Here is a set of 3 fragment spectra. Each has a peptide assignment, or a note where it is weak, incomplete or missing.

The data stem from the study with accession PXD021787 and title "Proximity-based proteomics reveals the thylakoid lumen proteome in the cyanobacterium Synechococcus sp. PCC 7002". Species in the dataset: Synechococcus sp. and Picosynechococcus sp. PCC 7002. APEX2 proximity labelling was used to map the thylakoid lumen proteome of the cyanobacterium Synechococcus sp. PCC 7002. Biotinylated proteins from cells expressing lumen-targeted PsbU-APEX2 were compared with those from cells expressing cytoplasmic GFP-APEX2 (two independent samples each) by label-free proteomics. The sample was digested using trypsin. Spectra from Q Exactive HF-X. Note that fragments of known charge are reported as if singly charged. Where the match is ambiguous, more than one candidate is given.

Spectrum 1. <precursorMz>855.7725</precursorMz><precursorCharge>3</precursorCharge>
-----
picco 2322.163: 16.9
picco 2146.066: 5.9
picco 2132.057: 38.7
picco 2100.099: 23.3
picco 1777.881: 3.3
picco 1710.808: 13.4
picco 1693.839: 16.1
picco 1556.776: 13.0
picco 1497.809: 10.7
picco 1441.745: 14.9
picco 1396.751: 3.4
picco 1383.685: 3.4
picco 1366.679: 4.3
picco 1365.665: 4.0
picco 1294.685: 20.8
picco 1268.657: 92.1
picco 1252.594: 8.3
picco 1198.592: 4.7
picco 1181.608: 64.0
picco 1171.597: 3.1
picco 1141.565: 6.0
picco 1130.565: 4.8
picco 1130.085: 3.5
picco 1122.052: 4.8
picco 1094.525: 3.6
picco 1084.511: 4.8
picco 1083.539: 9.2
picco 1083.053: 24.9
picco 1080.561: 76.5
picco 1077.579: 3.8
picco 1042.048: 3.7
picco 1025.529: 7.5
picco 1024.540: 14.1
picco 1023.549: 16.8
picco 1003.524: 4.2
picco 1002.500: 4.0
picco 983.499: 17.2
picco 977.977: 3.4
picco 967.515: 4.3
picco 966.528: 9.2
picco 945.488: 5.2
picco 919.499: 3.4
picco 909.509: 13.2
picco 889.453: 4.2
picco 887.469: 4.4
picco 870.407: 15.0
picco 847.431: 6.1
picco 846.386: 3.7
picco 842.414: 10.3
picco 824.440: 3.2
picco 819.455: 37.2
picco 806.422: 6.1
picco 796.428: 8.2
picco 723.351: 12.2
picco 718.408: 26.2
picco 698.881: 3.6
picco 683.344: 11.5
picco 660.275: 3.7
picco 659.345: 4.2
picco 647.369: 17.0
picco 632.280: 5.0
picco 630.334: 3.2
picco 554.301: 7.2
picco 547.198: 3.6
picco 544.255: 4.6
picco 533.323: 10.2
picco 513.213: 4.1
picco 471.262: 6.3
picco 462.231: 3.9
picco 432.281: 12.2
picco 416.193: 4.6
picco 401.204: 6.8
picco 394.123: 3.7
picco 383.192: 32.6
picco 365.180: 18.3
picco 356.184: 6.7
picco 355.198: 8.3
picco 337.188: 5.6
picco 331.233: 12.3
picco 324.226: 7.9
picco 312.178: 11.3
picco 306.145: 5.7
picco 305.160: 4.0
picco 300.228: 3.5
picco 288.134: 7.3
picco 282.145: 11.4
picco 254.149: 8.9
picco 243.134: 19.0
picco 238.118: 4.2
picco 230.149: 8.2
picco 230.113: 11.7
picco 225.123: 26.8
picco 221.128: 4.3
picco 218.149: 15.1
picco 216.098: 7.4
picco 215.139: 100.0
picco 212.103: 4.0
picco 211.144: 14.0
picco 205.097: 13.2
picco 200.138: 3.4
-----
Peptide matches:
* EIGTPIIM(ox)HDFLTGGFTANTTLAK selected as M+1 (prob. 90%)
* EIGTP(ox)IIMHDFLTGGFTANTTLAK selected as M+1 (prob. 10%)
Peak identities, taking the likeliest candidate: 200.138 y2-H2O | 205.097 internal-GF | 211.144 internal-PI | 215.139 a2 | 216.098 internal-NT | 218.149 y2 | 225.123 b2-H2O | 243.134 b2 | 282.145 b3-H2O | 288.134 internal-GFT-H2O | 306.145 internal-GFT | 324.226 internal-PII | 331.233 y3 | 383.192 b4-H2O | 401.204 b4 | 432.281 y4 | 471.262 internal-PIIM(ox) | 513.213 internal-IM(ox)HD | 533.323 y5 | 547.198 internal-M(ox)HDF | 630.334 y6-NH3 | 647.369 y6 | 683.344 b12-H2O++ | 718.408 y7 | 723.351 internal-PIIM(ox)HD | 819.455 y8 | 847.431 y16++ | 966.528 y9 | 1023.549 y10 | 1025.529 y19-NH3++ | 1080.561 y11 | 1181.608 y12 | 1252.594 b11-H2O | 1294.685 y13 | 1365.665 b12-H2O | 1366.679 b12-H2O M+1 | 1383.685 b12 | 1441.745 y14 | 1556.776 y15 | 1693.839 y16 | 2100.099 y20-CH4SO | 2146.066 y20-H2O | 2322.163 y22

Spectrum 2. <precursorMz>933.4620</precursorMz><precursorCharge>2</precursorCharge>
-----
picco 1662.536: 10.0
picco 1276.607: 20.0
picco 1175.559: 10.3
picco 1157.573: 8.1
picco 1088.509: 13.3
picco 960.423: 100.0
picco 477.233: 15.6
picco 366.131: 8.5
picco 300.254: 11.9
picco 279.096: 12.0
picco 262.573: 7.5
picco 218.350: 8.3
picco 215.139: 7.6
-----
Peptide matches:
* VVYDITSKPPGTIEW(diox)E (prob. 40%)
Peak identities: 215.139 internal-IT | 279.096 internal-YD | 366.131 y2 | 477.233 b4 | 960.423 y8 | 1088.509 y9 | 1175.559 y10 | 1276.607 y11

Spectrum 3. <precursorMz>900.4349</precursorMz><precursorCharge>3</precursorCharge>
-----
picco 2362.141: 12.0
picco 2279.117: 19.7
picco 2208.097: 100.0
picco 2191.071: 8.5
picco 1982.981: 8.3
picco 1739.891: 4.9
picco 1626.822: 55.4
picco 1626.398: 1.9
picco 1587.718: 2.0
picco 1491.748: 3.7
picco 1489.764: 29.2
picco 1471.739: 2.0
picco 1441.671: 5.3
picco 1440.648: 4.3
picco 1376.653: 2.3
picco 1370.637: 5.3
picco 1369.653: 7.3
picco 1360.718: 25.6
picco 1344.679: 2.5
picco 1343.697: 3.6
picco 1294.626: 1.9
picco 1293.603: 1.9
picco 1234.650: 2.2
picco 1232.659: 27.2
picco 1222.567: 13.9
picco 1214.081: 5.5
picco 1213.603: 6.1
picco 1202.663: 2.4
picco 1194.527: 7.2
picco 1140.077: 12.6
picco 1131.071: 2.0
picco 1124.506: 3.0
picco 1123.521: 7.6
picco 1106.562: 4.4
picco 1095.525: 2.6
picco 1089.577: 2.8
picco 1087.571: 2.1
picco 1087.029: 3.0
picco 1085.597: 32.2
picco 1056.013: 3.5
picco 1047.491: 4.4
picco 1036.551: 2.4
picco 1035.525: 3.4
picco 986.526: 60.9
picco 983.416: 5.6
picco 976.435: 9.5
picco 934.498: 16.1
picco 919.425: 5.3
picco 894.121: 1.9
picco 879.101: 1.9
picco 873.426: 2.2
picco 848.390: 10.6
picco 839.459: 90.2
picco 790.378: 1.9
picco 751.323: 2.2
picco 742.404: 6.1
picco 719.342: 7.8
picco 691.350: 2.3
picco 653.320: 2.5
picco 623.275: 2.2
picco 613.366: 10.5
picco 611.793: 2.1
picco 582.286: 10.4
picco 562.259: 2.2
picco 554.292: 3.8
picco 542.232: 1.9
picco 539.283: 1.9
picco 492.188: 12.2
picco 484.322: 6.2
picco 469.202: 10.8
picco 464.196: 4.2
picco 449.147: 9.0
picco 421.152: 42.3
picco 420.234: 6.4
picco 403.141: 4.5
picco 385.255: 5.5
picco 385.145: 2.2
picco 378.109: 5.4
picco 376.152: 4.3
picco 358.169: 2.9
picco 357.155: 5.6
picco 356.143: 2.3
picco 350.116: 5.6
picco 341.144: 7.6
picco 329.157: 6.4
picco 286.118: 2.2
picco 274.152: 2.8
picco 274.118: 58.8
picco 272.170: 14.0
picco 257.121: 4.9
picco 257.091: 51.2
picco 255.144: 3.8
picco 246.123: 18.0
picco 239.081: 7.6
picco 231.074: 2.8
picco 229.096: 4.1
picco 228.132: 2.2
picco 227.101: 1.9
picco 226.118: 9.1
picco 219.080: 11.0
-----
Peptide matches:
* AW(ox)M(ox)APQDQIHEQFVFPEEVLPR (prob. 75%)
Peak identities: 219.080 internal-M(ox)A | 226.118 internal-PQ | 227.101 internal-PE | 246.123 a2 | 255.144 y2-NH3 | 272.170 y2 | 274.118 b2 | 341.144 internal-PQD | 350.116 internal-W(ox)M(ox) | 356.143 internal-PEE | 357.155 b3-CH4SO | 385.255 y3 | 403.141 b3-H2O | 420.234 y7++ | 421.152 b3 | 464.196 a4 | 469.202 internal-PQDQ | 484.322 y4 | 492.188 b4 | 542.232 internal-HEQF | 582.286 internal-PQDQI | 613.366 y5 | 719.342 internal-PQDQIH | 742.404 y6 | 839.459 y7 | 848.390 b14-H2O++ | 879.101 precursor-CH4SO+++ | 934.498 y15++ | 986.526 y8 | 1056.013 y17++ | 1085.597 y9 | 1131.071 y19-H2O++ | 1140.077 y19++ | 1213.603 y20++ | 1232.659 y10 | 1343.697 y11-NH3 | 1360.718 y11 | 1471.739 y12-H2O | 1489.764 y12 | 1626.822 y13 | 1739.891 y14 | 1982.981 y16 | 2191.071 y18-NH3 | 2208.097 y18 | 2279.117 y19